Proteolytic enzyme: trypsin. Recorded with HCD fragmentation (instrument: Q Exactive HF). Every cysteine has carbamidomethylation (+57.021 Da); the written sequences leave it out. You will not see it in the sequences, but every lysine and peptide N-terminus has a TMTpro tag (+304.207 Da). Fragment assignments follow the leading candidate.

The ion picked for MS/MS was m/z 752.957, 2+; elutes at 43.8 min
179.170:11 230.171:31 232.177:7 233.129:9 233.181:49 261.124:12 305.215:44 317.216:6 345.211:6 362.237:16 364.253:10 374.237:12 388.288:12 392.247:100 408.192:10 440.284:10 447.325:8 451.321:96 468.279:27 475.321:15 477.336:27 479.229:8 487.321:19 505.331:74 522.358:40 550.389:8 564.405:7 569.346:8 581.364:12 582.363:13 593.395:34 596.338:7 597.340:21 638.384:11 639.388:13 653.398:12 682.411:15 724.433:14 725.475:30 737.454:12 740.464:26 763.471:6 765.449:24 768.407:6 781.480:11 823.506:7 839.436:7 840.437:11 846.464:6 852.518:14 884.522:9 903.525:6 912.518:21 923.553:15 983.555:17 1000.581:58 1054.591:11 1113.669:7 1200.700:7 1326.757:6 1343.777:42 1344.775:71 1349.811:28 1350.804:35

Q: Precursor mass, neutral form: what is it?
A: 1503.899 Da, from (m/z − 1.00728) × 2.

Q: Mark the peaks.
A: y1+ +K at 451.321, y2+ +A at 522.358, y3+ +A at 593.395, y4+ +F at 740.464, y5+ +Y at 903.525, y6+ +P at 1000.581, y7+ +L at 1113.669, b1+ +S at 392.247, b2+ +L at 505.331, b4+ +PY at 765.449, b5+ +F at 912.518, b6+ +A at 983.555, b7+ +A at 1054.591, b2-H2O+ at 487.321, a1+ at 364.253, a2+ at 477.336, a4+ at 737.454, a5+ at 884.522, internal PY-CO at 233.129, internal PY at 261.124, internal PYF at 408.192, internal PYFA at 479.229, whole tag at 305.215

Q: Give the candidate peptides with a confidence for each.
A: SLPYFAAK
Confidence: confident

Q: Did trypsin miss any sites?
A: No, none.

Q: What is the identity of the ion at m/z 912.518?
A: For m/z 912.518, the assignment is b5+: the first 5 residues (SLPYF), charge 1+.

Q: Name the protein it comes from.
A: Nuclear prelamin A recognition factor (NARF, Q9UHQ1), residues 102 to 109.

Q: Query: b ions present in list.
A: b1, b2, b4, b5, b6 and b7.